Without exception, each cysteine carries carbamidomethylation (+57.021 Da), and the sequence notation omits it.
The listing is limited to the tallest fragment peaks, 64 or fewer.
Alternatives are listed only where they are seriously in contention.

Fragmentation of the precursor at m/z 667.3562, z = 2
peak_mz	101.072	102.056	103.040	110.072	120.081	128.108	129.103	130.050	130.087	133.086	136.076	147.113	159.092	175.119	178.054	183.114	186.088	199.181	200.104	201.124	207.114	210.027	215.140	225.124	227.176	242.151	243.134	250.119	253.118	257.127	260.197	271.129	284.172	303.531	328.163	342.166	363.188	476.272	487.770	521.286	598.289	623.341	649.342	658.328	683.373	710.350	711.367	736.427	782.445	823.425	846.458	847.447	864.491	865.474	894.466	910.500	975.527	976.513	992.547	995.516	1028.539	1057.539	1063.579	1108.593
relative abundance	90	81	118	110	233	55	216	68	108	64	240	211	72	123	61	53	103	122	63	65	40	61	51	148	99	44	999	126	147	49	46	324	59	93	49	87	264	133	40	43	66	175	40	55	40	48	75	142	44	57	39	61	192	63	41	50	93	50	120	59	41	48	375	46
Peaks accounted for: 147.11 (y1 +K), 363.19 (y3 +SE), 476.27 (y4 +I), 623.34 (y5 +F), 736.43 (y6 +L), 864.49 (y7 +Q), 992.55 (y8 +Q), 1063.58 (y9 +A), 271.13 (b2 +[Acetyl]-DI), 342.17 (b3 +A), 598.29 (b5 +QQ), 711.37 (b6 +L), 129.10 (y1-H2O), 130.09 (y1-NH3), 975.53 (y8-NH3), 487.77 (y8-H2O++), 253.12 (b2-H2O), 130.05 (a1), 243.13 (a2), 683.37 (a6), 183.11 (IS-H2O internal), 200.10 (AQ internal), 201.12 (IS internal), 242.15 (QL internal), 257.13 (QQ internal), 328.16 (AQQ internal), 101.07 (imm. Q), 102.06 (imm. E), 120.08 (imm. F)
Possible identities:
1) [Acetyl]-DIAQQLFISEK (0.80)
Observed mass: 1332.698 Da

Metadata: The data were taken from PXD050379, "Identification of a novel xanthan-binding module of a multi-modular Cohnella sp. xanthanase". Origin (species): Cohnella sp. Conditions of this sample: strain: 56 VKM B-36720; genome: JAZDQE000000000; material: culture supernatant (secretome); extract: in-gel tryptic digest. Digestion protease: trypsin. Mass spectrometer Q Exactive HF, fragmentation HCD.